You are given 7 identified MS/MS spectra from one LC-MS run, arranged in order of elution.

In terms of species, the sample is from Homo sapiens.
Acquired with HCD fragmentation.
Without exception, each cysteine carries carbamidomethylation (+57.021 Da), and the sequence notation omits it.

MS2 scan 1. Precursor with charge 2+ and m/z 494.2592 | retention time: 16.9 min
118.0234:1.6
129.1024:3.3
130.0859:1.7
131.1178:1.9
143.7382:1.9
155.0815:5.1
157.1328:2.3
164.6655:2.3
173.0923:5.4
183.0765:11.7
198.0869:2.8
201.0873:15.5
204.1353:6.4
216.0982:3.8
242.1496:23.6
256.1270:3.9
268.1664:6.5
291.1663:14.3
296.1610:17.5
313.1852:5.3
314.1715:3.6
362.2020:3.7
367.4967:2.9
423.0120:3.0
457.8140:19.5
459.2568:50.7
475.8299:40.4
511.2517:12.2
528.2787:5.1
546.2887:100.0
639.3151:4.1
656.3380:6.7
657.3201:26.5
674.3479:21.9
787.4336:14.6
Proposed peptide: EALQSPASGK (prob. 99%)
Source protein: Outer dynein arm-docking complex subunit 4 (ODAD4, Q96NG3)
Residues: 557-566
Precursor neutral mass: 986.504 Da
Fragment annotation:
ion	m/z
y2	204.1353
y3	291.1663
y4	362.2020
y5	459.2568
y6	546.2887
y7	674.3479
y8	787.4336
b2	201.0873
b3	314.1715
y1-18	129.1024
y1-17	130.0859
y6-18	528.2787
y7-18	656.3380
y7-17	657.3201
b2-18	183.0765
b3-18	296.1610
b5-18	511.2517
a2	173.0923
internal-QS-18	198.0869
internal-QS	216.0982
internal-LQ	242.1496
internal-SPA	256.1270
internal-ALQ	313.1852

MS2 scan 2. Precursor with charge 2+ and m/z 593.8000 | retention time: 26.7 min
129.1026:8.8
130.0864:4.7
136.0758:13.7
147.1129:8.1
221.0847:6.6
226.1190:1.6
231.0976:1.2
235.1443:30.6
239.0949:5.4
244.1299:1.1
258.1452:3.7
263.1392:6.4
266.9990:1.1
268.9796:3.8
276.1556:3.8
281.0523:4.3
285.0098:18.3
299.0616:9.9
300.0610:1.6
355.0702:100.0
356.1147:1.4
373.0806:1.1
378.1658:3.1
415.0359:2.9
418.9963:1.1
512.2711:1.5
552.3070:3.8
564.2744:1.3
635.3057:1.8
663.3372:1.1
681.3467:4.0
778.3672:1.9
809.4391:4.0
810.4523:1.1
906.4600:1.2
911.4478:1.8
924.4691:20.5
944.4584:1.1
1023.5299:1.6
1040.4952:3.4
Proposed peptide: YVDKEYLEK (prob. 90%)
Source protein: Outer dynein arm-docking complex subunit 4 (ODAD4, Q96NG3)
Residues: 195-203
Precursor neutral mass: 1185.585 Da
Fragment annotation:
ion	m/z
y1	147.1129
y2	276.1556
y4	552.3070
y5	681.3467
y6	809.4391
y7	924.4691
y8	1023.5299
y8^2	512.2711
b2	263.1392
b3	378.1658
b5	635.3057
b7	911.4478
b8	1040.4952
y1-18	129.1026
y1-17	130.0864
y2-18	258.1452
y5-18	663.3372
y7-18	906.4600
a2	235.1443
internal-DK	244.1299
imm(Y)	136.0758

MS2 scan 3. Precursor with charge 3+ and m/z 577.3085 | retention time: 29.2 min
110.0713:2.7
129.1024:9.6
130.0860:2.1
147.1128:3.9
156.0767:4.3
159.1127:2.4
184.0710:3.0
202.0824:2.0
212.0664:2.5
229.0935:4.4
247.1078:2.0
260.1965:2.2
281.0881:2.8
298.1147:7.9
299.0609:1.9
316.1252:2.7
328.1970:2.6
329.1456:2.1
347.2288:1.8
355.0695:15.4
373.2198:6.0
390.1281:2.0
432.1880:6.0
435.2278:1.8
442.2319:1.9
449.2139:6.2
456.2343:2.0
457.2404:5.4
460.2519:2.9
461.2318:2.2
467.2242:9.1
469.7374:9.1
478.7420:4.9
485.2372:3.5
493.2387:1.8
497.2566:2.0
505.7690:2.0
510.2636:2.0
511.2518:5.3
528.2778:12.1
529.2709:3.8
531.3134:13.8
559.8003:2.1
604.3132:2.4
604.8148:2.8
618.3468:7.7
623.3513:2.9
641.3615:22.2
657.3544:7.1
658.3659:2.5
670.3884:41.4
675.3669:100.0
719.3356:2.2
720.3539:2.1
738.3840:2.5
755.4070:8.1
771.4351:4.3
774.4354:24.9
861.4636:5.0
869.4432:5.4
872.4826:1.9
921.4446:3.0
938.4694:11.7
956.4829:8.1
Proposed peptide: KAQEAINNSVGSPSSIK (prob. 99%)
Source protein: Outer dynein arm-docking complex subunit 4 (ODAD4, Q96NG3)
Residues: 122-138
Precursor neutral mass: 1728.904 Da
Fragment annotation:
ion	m/z
y1	147.1128
y2	260.1965
y3	347.2288
y5	531.3134
y6	618.3468
y7	675.3669
y8	774.4354
y9	861.4636
b3	328.1970
b4	457.2404
b5	528.2778
b6	641.3615
b7	755.4070
b8	869.4432
b8^2	435.2278
b9	956.4829
b9^2	478.7420
y1-18	129.1024
y1-17	130.0860
y7-18	657.3544
b5-18	510.2636
b5-17	511.2518
b6-18	623.3513
b7-17	738.3840
b9-18	938.4694
b9-18^2	469.7374
internal-NS-18	184.0710
internal-NS	202.0824
internal-NN	229.0935
internal-NNS-18	298.1147
internal-NNS	316.1252
internal-AQE	329.1456
internal-QEAI	442.2319

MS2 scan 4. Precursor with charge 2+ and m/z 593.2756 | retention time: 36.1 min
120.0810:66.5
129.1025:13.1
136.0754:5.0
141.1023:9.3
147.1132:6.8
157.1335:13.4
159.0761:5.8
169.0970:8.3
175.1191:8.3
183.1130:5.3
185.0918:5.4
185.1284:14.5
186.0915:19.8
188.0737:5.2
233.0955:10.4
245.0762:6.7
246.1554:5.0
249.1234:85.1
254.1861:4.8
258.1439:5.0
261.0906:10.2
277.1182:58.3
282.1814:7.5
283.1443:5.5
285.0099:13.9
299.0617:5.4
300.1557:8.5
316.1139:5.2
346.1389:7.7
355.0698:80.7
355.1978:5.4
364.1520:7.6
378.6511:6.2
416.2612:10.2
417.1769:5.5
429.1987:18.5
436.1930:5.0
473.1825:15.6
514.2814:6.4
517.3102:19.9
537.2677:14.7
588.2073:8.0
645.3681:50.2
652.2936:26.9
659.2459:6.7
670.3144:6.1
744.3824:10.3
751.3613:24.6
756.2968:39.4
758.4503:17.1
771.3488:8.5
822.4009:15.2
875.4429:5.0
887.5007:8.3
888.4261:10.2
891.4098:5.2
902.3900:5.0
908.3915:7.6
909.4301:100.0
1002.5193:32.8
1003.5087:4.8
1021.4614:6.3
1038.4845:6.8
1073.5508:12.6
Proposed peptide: FESAVN[Deamidated]NFEK (prob. 98%)
Source protein: Outer dynein arm-docking complex subunit 4 (ODAD4, Q96NG3)
Residues: 453-462
Precursor neutral mass: 1184.537 Da
Fragment annotation:
ion	m/z
y1	147.1132
y4	537.2677
y5	652.2936
y6	751.3613
y7	822.4009
y8	909.4301
y9	1038.4845
b2	277.1182
b3	364.1520
y1-18	129.1025
y2-18	258.1439
y9-17	1021.4614
b3-18	346.1389
b4-18	417.1769
a2	249.1234
internal-SA	159.0761
imm(F)	120.0810

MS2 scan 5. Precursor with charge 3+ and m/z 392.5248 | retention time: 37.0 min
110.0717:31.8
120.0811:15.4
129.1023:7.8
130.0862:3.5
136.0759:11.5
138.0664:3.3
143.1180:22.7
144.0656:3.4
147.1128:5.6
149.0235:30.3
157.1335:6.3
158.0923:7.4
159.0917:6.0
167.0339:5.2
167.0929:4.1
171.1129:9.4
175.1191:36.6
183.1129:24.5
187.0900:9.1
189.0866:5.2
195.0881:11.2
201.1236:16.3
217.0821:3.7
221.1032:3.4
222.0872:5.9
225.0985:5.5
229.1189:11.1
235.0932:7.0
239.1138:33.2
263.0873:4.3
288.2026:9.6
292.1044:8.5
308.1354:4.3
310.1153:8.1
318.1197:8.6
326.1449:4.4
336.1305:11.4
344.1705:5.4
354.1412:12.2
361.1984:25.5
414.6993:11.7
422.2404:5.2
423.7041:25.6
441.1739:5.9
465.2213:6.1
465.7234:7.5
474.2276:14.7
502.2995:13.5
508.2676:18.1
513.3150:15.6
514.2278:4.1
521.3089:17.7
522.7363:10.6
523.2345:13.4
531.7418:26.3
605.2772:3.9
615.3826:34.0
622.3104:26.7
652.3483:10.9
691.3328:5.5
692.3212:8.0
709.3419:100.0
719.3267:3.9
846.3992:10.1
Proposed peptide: LDTHSNFWR (prob. 99%)
Source protein: Outer dynein arm-docking complex subunit 4 (ODAD4, Q96NG3)
Residues: 232-240
Precursor neutral mass: 1174.553 Da
Fragment annotation:
ion	m/z
y1	175.1191
y2	361.1984
y3	508.2676
y4	622.3104
y5	709.3419
y6	846.3992
y6^2	423.7041
y7^2	474.2276
y8^2	531.7418
b2	229.1189
y1-17	158.0923
y2-17	344.1705
y4-17	605.2772
y5-18	691.3328
y5-17	692.3212
y6-18^2	414.6993
y7-18^2	465.2213
y8-18^2	522.7363
a2	201.1236
internal-DT-28	189.0866
internal-DT	217.0821
internal-TH-18	221.1032
internal-HS	225.0985
internal-TH	239.1138
internal-THS-18	308.1354
internal-THS	326.1449
internal-DTH-18	336.1305
internal-DTH	354.1412
internal-DTHS	441.1739
imm(H)	110.0717
imm(F)	120.0811
imm(W)	159.0917
y8-18^2 isotope	523.2345

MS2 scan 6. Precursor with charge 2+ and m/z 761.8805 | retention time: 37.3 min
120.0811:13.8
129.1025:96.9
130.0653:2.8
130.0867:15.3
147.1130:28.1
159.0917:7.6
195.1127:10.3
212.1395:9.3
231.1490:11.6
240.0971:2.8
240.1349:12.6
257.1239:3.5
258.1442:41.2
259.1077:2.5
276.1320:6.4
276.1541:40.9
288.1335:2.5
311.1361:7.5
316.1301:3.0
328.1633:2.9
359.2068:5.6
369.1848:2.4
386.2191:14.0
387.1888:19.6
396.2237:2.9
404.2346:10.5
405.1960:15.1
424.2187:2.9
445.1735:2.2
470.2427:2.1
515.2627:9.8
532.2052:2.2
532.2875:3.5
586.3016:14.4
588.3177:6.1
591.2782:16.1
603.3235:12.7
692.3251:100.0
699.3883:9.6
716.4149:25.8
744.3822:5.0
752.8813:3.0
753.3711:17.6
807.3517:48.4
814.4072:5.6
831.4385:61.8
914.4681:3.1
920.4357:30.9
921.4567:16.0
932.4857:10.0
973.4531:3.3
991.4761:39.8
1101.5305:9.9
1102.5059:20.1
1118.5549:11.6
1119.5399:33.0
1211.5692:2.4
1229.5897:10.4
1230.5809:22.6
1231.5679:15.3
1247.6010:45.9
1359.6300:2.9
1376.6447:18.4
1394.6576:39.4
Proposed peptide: KFQQAIDTWEEK (prob. 99%)
Source protein: Outer dynein arm-docking complex subunit 4 (ODAD4, Q96NG3)
Residues: 375-386
Precursor neutral mass: 1521.746 Da
Fragment annotation:
ion	m/z
y1	147.1130
y2	276.1541
y3	405.1960
y4	591.2782
y5	692.3251
y6	807.3517
y7	920.4357
y8	991.4761
y9	1119.5399
y11	1394.6576
b3	404.2346
b4	532.2875
b5	603.3235
b6	716.4149
b7	831.4385
b8	932.4857
b9	1118.5549
b10	1247.6010
b11	1376.6447
y1-18	129.1025
y1-17	130.0867
y2-18	258.1442
y3-18	387.1888
y8-18	973.4531
y9-17	1102.5059
b3-18	386.2191
b4-17	515.2627
b5-17	586.3016
b6-17	699.3883
b7-17	814.4072
b8-18	914.4681
b9-17	1101.5305
b10-18	1229.5897
b10-17	1230.5809
b11-17	1359.6300
precursor-18^2	752.8813
precursor-17^2	753.3711
internal-QQ	257.1239
internal-FQ	276.1320
internal-TW	288.1335
internal-WE	316.1301
internal-QQA	328.1633
internal-WEE	445.1735
internal-DTWE	532.2052
imm(F)	120.0811
imm(W)	159.0917

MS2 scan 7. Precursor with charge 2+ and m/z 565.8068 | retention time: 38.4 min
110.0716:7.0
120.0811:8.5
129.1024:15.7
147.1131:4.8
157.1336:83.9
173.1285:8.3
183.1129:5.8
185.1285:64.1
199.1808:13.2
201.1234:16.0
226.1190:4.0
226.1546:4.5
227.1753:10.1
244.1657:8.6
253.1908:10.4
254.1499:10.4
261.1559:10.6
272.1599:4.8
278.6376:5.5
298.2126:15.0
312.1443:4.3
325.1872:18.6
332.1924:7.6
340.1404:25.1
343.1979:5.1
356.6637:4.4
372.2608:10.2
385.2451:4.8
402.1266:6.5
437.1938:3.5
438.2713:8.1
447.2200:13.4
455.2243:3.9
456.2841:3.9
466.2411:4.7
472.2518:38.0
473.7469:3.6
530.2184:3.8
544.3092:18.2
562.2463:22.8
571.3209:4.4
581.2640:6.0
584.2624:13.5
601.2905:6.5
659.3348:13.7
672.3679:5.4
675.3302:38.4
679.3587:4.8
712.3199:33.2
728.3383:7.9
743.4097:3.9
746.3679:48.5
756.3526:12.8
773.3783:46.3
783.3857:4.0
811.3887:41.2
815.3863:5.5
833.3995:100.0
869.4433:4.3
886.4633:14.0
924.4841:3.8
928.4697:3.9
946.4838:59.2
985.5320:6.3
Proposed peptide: AIISALDDANK (prob. 99%)
Source protein: Outer dynein arm-docking complex subunit 4 (ODAD4, Q96NG3)
Residues: 478-488
Precursor neutral mass: 1129.599 Da
Fragment annotation:
ion	m/z
y1	147.1131
y2	261.1559
y3	332.1924
y4	447.2200
y5	562.2463
y6	675.3302
y7	746.3679
y8	833.3995
y9	946.4838
y9^2	473.7469
b2	185.1285
b3	298.2126
b4	385.2451
b5	456.2841
y1-18	129.1024
y8-18	815.3863
y9-18	928.4697
b5-18	438.2713
a2	157.1336
internal-IS-28	173.1285
internal-IS-18	183.1129
internal-II-28	199.1808
internal-IS	201.1234
internal-II	227.1753
internal-ISA-18	254.1499
internal-ISA	272.1599